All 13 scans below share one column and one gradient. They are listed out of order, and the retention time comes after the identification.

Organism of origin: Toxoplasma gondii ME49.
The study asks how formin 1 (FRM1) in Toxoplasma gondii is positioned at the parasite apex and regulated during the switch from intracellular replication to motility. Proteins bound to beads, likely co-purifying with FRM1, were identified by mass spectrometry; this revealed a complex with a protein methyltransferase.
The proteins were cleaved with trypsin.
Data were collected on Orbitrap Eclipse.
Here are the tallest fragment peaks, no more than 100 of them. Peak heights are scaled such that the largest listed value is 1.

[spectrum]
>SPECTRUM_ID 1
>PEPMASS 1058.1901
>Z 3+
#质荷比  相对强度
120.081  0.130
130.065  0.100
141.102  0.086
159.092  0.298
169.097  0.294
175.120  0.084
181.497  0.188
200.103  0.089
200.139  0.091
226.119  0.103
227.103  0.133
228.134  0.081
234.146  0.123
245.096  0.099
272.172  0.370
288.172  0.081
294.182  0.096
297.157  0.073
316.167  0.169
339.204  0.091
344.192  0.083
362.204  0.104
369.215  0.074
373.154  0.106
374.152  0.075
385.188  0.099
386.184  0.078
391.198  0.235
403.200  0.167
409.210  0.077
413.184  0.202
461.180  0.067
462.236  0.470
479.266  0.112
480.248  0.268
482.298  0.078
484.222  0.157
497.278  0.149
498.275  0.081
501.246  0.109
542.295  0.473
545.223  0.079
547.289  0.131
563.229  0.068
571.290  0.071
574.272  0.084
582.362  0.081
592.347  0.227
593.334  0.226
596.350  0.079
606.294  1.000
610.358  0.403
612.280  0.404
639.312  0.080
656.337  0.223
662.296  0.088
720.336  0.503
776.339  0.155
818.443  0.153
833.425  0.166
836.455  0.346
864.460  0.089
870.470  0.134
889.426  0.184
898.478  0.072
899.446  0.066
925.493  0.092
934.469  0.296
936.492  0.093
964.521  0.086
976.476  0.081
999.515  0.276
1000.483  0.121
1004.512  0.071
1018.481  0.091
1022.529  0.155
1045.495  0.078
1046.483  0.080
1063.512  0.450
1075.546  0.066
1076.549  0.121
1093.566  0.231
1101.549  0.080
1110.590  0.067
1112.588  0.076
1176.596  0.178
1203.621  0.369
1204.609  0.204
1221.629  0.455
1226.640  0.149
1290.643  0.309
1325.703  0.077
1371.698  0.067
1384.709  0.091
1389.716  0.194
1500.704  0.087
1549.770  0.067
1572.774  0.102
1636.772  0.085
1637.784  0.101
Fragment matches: y2 234.146; y3 362.204; y5 606.294; y6 720.336; y7 833.425; y8 934.469; y9 1063.512; y10 1176.596; y11 1290.643; y14 1636.772; y17^2 976.476; b2 226.119; b3 339.204; b5 497.278; b6 610.358; b8 836.455; b9 1022.529; b10 1093.566; b11 1221.629; b13 1389.716; y3-H2O 344.192; y5-CH4SO 542.295; y6-CH4SO 656.337; y8-CH4SO 870.470; y9-CH4SO 999.515; y9-H2O 1045.495; y9-NH3 1046.483; y11-CH4SO 1226.640; y12-CH4SO 1325.703; y14-CH4SO 1572.774; b4-NH3 409.210; b5-H2O 479.266; b5-NH3 480.248; b6-H2O 592.347; b6-NH3 593.334; b8-H2O 818.443; b10-NH3 1076.549; b11-H2O 1203.621; b11-NH3 1204.609; b13-H2O 1371.698; a6 582.362; int(PA-CO) 141.102; int(PA) 169.097; int(AQ) 200.103; int(NI-CO) 200.139; int(PE) 227.103; int(NI) 228.134; int(PM[Oxidation]) 245.096; int(AQP) 297.157; int(PAF) 316.167; int(PISA) 369.215; int(PM[Oxidation]Q) 373.154; int(C[Carbamidomethyl]VN) 374.152; int(WAQ) 386.184; int(PAFS) 403.200; int(PEW) 413.184; int(SC[Carbamidomethyl]VN) 461.180; int(PISAL) 482.298; int(PEWA) 484.222; int(PAFSC[Carbamidomethyl]) 563.229; int(PEWAQ) 612.280; int(PAFSC[Carbamidomethyl]V) 662.296; immonium F 120.081; immonium W 159.092; y14 iso1 1637.784
Candidate: QPISALPEWAQPAFSC[Carbamidomethyl]VNIETLNPM[Oxidation]QSK
Confidence in the match: 0.99
Recorded at 109.3 min

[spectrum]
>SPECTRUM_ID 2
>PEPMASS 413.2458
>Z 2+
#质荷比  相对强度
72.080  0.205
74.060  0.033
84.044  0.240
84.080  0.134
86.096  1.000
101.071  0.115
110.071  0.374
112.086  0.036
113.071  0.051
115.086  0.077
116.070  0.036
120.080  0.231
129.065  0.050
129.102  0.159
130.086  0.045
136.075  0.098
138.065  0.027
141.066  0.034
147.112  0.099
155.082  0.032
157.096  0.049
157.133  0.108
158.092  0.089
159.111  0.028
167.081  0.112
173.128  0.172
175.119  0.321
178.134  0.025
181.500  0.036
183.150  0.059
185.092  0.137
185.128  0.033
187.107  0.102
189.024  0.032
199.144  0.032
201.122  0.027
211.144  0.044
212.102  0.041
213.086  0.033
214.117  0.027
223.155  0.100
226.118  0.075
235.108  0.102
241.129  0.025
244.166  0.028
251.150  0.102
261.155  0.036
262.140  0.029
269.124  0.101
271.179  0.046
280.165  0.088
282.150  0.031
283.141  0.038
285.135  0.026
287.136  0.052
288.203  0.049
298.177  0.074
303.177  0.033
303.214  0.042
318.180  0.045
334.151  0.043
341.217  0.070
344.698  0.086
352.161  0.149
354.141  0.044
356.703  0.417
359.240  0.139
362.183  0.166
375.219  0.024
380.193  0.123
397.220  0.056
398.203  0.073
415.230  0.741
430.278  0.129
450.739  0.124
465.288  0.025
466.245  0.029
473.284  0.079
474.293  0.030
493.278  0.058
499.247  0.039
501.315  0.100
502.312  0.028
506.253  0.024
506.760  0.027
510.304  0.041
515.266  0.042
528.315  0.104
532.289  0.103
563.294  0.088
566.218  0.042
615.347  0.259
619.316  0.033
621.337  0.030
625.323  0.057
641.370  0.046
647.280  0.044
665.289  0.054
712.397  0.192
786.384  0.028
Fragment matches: y1 147.112; y2 261.155; y3 318.180; y4 415.230; y5 528.315; y6 615.347; y7 712.397; y7^2 356.703; b2 211.144; b3 298.177; y1-H2O 129.102; y1-NH3 130.086; y4-H2O 397.220; y4-NH3 398.203; b3-H2O 280.165; a2 183.150; int(PGN) 269.124; immonium K-NH3 84.080; immonium L/I 86.096
Candidate: IPSLPGNK
Confidence in the match: 0.99
Likely interfering peptide: DVHPDTAAAALR/3 at m/z 412.88, with y1 175.119; y2 288.203; b3 352.161; y3 359.240; y4 430.278; y5 501.315; b6 665.289
Recorded at 30.6 min

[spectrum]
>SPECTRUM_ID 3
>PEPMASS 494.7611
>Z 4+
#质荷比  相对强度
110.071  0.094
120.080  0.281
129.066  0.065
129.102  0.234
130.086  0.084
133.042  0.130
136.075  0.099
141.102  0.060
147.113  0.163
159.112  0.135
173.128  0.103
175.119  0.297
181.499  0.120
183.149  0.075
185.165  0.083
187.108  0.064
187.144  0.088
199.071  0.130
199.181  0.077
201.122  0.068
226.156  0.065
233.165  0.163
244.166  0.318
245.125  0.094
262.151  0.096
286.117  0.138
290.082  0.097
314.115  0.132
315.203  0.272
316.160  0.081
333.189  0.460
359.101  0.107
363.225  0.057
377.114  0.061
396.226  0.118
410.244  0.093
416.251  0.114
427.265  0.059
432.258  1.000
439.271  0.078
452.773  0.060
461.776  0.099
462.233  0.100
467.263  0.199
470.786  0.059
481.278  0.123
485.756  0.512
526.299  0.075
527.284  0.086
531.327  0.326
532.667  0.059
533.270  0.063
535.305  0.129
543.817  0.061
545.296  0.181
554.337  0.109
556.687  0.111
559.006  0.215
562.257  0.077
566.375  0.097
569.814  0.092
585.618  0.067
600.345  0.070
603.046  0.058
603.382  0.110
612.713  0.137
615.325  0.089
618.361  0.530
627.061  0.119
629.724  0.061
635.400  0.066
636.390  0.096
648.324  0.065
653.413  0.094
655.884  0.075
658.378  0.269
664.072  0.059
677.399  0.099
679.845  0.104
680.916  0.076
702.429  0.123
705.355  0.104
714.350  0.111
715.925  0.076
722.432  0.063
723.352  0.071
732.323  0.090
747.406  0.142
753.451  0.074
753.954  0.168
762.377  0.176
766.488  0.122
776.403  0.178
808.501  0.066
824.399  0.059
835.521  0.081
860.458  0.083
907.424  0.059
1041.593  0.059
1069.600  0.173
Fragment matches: y1 175.119; y2 262.151; y3 333.189; y4 432.258; y5 531.327; y6 618.361; y7 747.406; y8 907.424; y10^2 562.257; b5 566.375; b6 653.413; b7 766.488; b8^2 427.265; b9^2 470.786; b10 1069.600; b10^2 535.305; b11^2 615.325; b12^2 679.845; b13^2 723.352; y2-NH3 245.125; y3-NH3 316.160; y6-H2O 600.345; b6-H2O 635.400; b6-NH3 636.390; b8-H2O 835.521; b9-H2O^2 461.776; b10-H2O^2 526.299; b13-H2O^2 714.350; int(SEC[Carbamidomethyl]-H2O) 359.101; int(SEC[Carbamidomethyl]) 377.114; immonium C(cam) 133.042
Candidate: KRPLASISSEC[Carbamidomethyl]ESVVASR
Confidence in the match: 0.99
Recorded at 35.8 min

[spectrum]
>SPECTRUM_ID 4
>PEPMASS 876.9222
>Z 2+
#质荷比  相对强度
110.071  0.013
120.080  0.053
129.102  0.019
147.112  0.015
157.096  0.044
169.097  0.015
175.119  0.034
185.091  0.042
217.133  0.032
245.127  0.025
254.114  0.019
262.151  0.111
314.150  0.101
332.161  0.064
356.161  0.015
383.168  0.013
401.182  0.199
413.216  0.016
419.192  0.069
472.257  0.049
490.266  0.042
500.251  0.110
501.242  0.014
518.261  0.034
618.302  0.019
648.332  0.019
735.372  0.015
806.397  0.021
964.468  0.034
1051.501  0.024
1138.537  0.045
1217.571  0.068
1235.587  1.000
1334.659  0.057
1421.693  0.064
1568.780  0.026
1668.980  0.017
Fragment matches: y1 175.119; y2 262.151; y6 648.332; y7 735.372; y8 806.397; y10 964.468; y11 1051.501; y12 1138.537; y13 1235.587; y13^2 618.302; y14 1334.659; y15 1421.693; y16 1568.780; b2 185.091; b3 332.161; b4 419.192; b5 518.261; y2-NH3 245.127; y13-H2O 1217.571; b3-H2O 314.150; b4-H2O 401.182; b5-H2O 500.251; a2 157.096; a5 490.266; immonium F 120.080
Candidate: SPFSVPSSSAASALSDSR
Confidence in the match: 0.99
Recorded at 67.3 min

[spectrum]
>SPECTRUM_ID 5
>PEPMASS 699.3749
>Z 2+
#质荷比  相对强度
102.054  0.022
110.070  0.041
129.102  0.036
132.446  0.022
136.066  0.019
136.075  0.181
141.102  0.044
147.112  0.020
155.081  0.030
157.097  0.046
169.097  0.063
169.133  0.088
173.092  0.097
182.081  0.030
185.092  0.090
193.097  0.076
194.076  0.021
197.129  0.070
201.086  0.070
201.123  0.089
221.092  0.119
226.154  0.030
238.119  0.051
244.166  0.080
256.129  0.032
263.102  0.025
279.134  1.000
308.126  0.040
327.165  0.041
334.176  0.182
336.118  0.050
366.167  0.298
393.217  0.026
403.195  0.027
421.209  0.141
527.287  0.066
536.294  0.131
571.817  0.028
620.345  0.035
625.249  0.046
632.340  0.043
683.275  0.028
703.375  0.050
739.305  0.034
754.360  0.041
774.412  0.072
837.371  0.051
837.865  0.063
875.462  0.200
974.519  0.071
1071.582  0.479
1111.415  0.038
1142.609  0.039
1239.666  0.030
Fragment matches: y6 632.340; y7 703.375; y8 774.412; y9 875.462; y10 974.519; y11 1071.582; y11^2 536.294; y12 1142.609; y12^2 571.817; y13 1239.666; y13^2 620.345; b3 256.129; b4 327.165; y5-H2O 527.287; b3-H2O 238.119; immonium E 102.054
Candidate: ASPAPVTAASALGER
Confidence in the match: 0.99
Recorded at 47.8 min

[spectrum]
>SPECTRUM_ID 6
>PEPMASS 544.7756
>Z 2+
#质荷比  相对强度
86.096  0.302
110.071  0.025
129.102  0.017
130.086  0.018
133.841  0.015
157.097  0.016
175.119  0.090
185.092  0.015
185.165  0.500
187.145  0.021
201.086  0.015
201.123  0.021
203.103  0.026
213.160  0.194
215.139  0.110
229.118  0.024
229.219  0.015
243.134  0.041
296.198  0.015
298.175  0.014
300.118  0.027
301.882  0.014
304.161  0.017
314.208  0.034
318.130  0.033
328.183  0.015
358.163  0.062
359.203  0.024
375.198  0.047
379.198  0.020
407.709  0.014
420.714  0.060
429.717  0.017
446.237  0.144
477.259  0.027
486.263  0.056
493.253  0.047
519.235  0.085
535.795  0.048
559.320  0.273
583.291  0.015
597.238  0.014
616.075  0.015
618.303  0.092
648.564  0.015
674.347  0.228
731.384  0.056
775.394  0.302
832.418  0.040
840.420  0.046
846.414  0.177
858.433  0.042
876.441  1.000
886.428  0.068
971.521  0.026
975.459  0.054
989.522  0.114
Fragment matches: y1 175.119; y3 359.203; y4 519.235; y5 618.303; y6 731.384; y7 846.414; y8 975.459; b2 243.134; b3 358.163; a2 215.139; immonium L/I 86.096
Candidate: LEDLVC[Carbamidomethyl]SPR
Confidence in the match: 0.99
Likely interfering peptide: VLTTDLAAER/2 at m/z 544.80, with b2 213.160; y2 304.161; b3 314.208; y3 375.198; y4 446.237; y5 559.320; y6 674.347; y7 775.394; y8 876.441; y9 989.522
Recorded at 39.5 min

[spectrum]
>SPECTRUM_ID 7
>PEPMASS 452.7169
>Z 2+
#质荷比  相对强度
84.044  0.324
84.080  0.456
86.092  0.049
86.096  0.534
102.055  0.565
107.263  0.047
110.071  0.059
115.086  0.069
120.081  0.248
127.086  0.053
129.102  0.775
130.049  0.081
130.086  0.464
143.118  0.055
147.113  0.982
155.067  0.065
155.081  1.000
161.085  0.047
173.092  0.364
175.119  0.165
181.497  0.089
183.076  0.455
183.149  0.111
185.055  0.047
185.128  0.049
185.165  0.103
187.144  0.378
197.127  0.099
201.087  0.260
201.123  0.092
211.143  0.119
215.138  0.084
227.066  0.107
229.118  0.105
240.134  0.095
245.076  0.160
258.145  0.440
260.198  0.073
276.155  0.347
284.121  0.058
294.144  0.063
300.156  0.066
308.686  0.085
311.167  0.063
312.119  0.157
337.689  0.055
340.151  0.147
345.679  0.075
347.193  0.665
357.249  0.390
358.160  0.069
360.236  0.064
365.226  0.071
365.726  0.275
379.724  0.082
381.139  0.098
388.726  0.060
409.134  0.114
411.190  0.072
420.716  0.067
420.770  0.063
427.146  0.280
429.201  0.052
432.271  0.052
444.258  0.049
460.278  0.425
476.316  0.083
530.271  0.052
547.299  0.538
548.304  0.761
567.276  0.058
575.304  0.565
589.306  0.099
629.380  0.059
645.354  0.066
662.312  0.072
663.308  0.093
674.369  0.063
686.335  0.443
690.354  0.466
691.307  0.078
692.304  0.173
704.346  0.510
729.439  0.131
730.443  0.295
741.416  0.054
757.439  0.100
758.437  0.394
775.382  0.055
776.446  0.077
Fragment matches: y1 147.113; y2 276.155; y3 347.193; y4 460.278; y5 575.304; y6 704.346; y7 775.382; b2 201.087; y1-H2O 129.102; y1-NH3 130.086; y2-H2O 258.145; y6-H2O 686.335; b2-H2O 183.076; b3-H2O 312.119; b4-H2O 427.146; a1 102.055; a2 173.092; int(LA) 185.128; int(DL-CO) 201.123; int(ED-H2O) 227.066; int(DL) 229.118; int(ED) 245.076; int(DLA) 300.156; int(EDL-H2O) 340.151; int(EDL) 358.160; int(AEDL) 429.201; immonium E-H2O 84.044; immonium K-NH3 84.080; immonium L/I 86.096
Candidate: EAEDLAEK
Confidence in the match: 0.99
Recorded at 13.3 min

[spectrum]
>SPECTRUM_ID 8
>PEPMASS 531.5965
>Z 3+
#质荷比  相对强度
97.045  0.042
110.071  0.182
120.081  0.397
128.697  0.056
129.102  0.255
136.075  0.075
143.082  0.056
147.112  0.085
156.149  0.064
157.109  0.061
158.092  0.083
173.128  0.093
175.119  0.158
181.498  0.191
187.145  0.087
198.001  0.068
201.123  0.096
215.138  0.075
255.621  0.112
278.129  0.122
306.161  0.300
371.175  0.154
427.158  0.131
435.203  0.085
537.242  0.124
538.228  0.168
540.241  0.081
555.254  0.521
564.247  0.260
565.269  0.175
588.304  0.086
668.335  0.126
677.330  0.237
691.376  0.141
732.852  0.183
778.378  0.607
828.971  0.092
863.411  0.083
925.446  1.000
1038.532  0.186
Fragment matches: y1 175.119; y2 306.161; y3 435.203; y4 564.247; y5 677.330; y6 778.378; y7 925.446; y8 1038.532; y9^2 588.304; y12^2 732.852; b5 555.254; b5^2 278.129; b6 668.335; y1-H2O 157.109; y1-NH3 158.092; b3-H2O^2 143.082; b5-H2O 537.242; b5-NH3 538.228; int(TI-CO) 187.145; int(TI) 215.138; int(SSDH) 427.158; immonium H 110.071; immonium F 120.081
Candidate: KSSDHIFTIEEMR
Confidence in the match: 0.99
Recorded at 45.6 min

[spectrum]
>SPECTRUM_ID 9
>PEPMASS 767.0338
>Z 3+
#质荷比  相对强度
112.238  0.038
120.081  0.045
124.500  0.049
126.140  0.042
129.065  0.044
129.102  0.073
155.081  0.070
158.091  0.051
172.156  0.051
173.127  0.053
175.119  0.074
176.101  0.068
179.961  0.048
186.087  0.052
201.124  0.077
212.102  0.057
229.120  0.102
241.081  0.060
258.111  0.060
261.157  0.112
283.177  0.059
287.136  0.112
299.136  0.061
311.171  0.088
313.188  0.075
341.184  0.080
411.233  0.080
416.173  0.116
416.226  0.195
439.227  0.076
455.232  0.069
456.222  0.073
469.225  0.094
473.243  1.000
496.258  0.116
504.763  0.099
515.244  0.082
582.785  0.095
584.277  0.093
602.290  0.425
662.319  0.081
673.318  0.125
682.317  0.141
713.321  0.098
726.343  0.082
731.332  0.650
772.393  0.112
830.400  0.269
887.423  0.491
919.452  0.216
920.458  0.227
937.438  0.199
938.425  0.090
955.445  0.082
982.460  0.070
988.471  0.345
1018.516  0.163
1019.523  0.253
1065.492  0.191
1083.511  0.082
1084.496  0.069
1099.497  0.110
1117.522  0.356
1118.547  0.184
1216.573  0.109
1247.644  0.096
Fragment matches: y1 175.119; y4 416.226; y5 473.243; y6 602.290; y7 731.332; y8 830.400; y9 887.423; y10 988.471; y11 1117.522; y12 1216.573; b2 129.065; b6 439.227; b7 496.258; b12 982.460; b13 1083.511; y1-NH3 158.091; y5-H2O 455.232; y5-NH3 456.222; y6-H2O 584.277; y7-H2O 713.321; y11-H2O 1099.497; b13-H2O 1065.492; a6 411.233; int(PG) 155.081; int(TV-CO) 173.127; int(GQ) 186.087; int(TV) 201.124; int(PGG) 212.102; int(VE) 229.120; int(GPSG) 299.136; int(PGGV) 311.171
Candidate: GAPGGVGQADTATVETGVEEGPSGR
Confidence in the match: 0.99
Recorded at 51.7 min

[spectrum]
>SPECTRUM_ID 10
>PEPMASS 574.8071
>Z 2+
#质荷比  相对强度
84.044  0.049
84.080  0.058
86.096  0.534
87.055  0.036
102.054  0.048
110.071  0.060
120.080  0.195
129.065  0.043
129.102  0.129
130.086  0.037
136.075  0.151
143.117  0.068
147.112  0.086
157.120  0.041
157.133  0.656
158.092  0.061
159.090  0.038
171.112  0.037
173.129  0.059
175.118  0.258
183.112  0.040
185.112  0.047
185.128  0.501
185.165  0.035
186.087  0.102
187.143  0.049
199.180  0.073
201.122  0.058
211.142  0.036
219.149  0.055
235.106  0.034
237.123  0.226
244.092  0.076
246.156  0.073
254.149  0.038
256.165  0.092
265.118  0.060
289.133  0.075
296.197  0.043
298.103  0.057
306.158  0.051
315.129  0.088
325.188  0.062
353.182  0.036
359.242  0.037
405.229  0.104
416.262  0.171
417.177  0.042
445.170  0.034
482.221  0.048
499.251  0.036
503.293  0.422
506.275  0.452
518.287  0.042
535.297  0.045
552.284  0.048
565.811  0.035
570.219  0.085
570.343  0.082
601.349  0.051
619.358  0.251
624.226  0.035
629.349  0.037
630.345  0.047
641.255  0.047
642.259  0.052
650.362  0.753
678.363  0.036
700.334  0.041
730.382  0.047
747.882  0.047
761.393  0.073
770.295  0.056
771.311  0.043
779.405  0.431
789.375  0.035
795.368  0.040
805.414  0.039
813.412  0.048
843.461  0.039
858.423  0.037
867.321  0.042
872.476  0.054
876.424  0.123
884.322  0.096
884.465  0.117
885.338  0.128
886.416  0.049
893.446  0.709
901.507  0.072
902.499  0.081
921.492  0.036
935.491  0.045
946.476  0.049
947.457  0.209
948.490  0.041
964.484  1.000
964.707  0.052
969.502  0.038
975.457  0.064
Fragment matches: y1 175.118; y2 246.156; y3 359.242; y4 416.262; y5 503.293; y6 650.362; y7 779.405; y8 893.446; y9 964.484; b2 185.128; b3 256.165; b5 499.251; y1-NH3 158.092; y7-H2O 761.393; y8-NH3 876.424; y9-H2O 946.476; y9-NH3 947.457; b4-NH3 353.182; b5-NH3 482.221; a2 157.133; int(GL-CO) 143.117; int(GL) 171.112; int(AN) 186.087; int(FS) 235.106; int(NE) 244.092; int(ANE) 315.129; immonium E-H2O 84.044; immonium L/I 86.096; immonium N 87.055; immonium E 102.054; immonium F 120.080
Candidate: ALANEFSGLAR
Confidence in the match: 0.99
Recorded at 59.2 min

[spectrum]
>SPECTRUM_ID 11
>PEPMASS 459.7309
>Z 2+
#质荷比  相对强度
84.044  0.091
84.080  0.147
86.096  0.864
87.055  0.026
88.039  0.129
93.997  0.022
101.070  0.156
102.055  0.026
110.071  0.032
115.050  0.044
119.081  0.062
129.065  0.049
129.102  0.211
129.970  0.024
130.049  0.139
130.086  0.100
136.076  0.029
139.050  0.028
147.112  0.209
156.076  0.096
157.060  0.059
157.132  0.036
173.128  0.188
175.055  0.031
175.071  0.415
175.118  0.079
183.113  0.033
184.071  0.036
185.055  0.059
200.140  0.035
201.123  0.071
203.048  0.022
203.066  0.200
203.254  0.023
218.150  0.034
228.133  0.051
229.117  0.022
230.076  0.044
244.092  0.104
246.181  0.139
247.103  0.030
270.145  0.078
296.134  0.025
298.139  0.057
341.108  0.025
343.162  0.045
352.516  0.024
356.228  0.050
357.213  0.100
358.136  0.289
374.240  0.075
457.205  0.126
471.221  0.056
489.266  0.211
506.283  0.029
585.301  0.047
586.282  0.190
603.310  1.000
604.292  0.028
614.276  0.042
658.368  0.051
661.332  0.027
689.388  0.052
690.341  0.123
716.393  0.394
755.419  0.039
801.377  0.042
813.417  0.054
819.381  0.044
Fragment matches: y1 147.112; y2 246.181; y3 374.240; y4 489.266; y5 603.310; y6 716.393; b2 203.066; y1-H2O 129.102; y1-NH3 130.086; y3-H2O 356.228; y3-NH3 357.213; y5-H2O 585.301; y5-NH3 586.282; b2-H2O 185.055; b3-H2O 298.139; a1 88.039; a2 175.071; int(SI-CO) 173.128; int(SI-H2O) 183.113; int(IN-CO) 200.140; int(SI) 201.123; int(IN) 228.133; int(ND) 230.076; int(DQ) 244.092; int(IND) 343.162; int(NDQ) 358.136; int(NDQV) 457.205; int(INDQ) 471.221; immonium Q-NH3 84.044; immonium K-NH3 84.080; immonium L/I 86.096; immonium N 87.055; immonium Q 101.070
Candidate: DSINDQVK
Confidence in the match: 0.99
Recorded at 15.1 min

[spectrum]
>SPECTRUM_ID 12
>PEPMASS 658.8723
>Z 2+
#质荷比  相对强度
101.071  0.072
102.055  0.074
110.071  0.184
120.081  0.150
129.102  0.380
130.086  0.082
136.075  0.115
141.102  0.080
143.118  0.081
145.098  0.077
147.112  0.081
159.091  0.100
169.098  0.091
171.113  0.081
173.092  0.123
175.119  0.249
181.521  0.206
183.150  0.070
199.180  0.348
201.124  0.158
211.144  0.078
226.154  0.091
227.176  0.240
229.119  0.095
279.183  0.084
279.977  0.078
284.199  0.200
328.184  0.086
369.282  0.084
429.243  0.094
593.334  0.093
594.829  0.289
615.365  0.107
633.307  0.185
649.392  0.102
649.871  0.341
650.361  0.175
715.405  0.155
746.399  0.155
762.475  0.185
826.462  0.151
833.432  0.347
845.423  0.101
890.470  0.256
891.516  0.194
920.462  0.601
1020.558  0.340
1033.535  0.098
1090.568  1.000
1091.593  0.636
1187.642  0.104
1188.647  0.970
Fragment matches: y1 175.119; y5 633.307; y6 746.399; y7 833.432; y8 920.462; y9 1033.535; y10 1090.568; b2 227.176; b3 284.199; y11-H2O^2 593.334; a2 199.180; parent-H2O^2 649.871; parent-NH3^2 650.361; int(LG-CO) 143.118; int(LG) 171.113; int(LS) 201.124; immonium H 110.071; immonium Y 136.075
Candidate: LLGLSSLSAYHR
Confidence in the match: 0.99
Recorded at 66.1 min

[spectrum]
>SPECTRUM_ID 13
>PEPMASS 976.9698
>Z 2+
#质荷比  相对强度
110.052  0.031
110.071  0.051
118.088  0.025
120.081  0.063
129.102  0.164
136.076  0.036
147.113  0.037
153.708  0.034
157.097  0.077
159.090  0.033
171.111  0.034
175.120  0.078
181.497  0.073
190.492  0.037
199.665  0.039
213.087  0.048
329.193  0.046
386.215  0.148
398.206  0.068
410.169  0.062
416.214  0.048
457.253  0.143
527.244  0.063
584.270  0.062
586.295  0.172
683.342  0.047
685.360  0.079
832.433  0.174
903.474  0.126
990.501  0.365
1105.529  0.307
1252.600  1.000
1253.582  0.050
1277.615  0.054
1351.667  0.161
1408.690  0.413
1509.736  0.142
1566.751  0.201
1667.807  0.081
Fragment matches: y1 175.120; y3 329.193; y4 386.215; y5 457.253; y6 586.295; y7 685.360; y8 832.433; y9 903.474; y10 990.501; y11 1105.529; y12 1252.600; y13 1351.667; y14 1408.690; y15 1509.736; y16 1566.751; y17 1667.807; b2 157.097; b6-H2O 527.244; b7-H2O 584.270; b8-H2O 683.342; a2 129.102; immonium F 120.081
Candidate: GVETGTGVFDSAFVEAGPGR
Confidence in the match: 0.99
Recorded at 80.8 min